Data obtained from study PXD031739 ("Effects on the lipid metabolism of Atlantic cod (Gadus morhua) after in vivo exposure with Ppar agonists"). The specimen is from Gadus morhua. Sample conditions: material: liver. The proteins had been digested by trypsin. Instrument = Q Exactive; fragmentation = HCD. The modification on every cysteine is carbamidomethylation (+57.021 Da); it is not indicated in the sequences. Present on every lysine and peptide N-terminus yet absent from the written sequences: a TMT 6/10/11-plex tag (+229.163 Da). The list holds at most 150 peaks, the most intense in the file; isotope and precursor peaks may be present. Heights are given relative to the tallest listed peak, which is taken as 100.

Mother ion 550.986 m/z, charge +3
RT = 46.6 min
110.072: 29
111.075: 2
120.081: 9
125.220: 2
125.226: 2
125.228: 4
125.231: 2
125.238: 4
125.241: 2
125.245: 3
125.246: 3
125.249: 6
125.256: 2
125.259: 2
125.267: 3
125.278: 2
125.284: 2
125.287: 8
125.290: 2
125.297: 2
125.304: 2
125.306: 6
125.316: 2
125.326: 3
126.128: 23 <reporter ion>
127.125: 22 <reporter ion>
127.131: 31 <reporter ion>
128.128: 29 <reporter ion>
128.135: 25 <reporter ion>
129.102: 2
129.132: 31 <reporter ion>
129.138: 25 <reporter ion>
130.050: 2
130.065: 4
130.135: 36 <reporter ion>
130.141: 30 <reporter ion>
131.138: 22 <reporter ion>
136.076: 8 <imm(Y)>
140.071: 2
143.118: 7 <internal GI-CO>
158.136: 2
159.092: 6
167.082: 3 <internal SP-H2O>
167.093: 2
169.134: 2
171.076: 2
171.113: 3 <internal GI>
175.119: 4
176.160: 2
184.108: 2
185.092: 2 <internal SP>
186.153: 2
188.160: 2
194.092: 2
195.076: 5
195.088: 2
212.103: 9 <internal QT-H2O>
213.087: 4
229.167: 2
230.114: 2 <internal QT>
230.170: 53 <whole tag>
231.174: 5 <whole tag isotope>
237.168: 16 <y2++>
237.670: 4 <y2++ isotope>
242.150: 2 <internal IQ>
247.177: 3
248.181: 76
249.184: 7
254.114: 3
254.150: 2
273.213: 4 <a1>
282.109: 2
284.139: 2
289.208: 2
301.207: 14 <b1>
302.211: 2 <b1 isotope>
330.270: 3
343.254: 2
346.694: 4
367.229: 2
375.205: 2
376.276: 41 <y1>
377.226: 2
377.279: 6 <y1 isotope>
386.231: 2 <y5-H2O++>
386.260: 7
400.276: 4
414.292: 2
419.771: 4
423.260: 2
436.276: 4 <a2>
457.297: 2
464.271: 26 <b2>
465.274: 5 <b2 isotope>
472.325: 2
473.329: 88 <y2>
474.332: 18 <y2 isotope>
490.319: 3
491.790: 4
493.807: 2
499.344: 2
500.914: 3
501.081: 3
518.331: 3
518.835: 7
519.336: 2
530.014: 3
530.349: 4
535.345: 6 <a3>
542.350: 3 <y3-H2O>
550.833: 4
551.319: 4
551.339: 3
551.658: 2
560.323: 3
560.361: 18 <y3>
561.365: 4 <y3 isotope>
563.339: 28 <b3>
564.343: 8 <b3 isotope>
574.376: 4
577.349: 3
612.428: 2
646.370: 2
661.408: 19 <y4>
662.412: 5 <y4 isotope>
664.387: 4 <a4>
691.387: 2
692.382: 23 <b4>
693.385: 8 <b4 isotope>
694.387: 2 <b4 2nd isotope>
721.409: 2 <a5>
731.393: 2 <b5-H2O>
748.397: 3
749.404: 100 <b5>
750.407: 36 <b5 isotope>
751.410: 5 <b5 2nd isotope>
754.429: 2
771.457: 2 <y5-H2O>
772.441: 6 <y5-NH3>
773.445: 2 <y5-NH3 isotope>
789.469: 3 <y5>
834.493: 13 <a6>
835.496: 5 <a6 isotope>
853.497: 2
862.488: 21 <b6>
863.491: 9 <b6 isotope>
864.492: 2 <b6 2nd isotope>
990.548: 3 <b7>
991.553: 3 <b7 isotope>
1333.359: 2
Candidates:
1) AYVEGIQTSPK 0.99
Modifications: only the fixed ones | Calculated monoisotopic mass: 1649.9394 Da | Explained intensity: 73% | Source protein: Apolipoprotein A-II (apoa2, A0A8C5A7M9) | Position in protein: 71-81 | Organism: Gadus morhua | Precursor neutral mass: 1649.936 Da